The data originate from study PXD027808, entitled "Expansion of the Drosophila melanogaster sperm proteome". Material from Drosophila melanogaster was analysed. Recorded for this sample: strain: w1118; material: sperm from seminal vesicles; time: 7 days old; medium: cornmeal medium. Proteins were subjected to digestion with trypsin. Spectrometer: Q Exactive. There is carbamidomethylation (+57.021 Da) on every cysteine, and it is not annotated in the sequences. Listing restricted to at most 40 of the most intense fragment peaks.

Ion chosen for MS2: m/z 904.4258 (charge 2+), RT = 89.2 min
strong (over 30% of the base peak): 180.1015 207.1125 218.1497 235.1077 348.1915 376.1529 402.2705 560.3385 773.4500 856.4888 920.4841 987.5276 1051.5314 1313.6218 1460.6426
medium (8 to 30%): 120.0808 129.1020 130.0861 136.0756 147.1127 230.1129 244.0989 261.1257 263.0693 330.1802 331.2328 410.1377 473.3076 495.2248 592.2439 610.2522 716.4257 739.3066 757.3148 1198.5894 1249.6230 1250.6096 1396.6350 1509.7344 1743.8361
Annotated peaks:
  120.0808 imm(F)
  129.1020 y1-H2O
  130.0861 y1-NH3
  147.1127 y1
  207.1125 a2
  218.1497 y2
  230.1129 internal SAA
  235.1077 b2
  261.1257 internal LM(+15.99)
  263.0693 internal M(+15.99)D
  330.1802 b3-H2O
  331.2328 y3
  348.1915 b3
  376.1529 internal LM(+15.99)D
  402.2705 y4
  410.1377 internal M(+15.99)DF
  473.3076 y5
  495.2248 b4
  560.3385 y6
  592.2439 b5-H2O
  610.2522 b5
  716.4257 y8
  739.3066 b6-H2O
  757.3148 b6
  773.4500 y9
  856.4888 y10-CH4SO
  920.4841 y10
  987.5276 y11-CH4SO
  1051.5314 y11
  1198.5894 y12
  1249.6230 y13-CH4SO
  1313.6218 y13
  1460.6426 y14
  1509.7344 y15-CH4SO
Proposed sequence: SFLM(+15.99)DFMM(+15.99)GGVSAAIAK
Match confidence: confident
Chemical formula: C79H126N18O24S3
Mass error: +0.9 ppm
Share of listed intensity explained: 92%
Bonds covered: 14 of 16
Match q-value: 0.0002
Source protein: ADP/ATP translocase (Ant2, O62526)
Taxon: Drosophila melanogaster
Precursor neutral mass: 1806.837 Da
Residues whose order the peaks leave open: S1-F2, G10-V11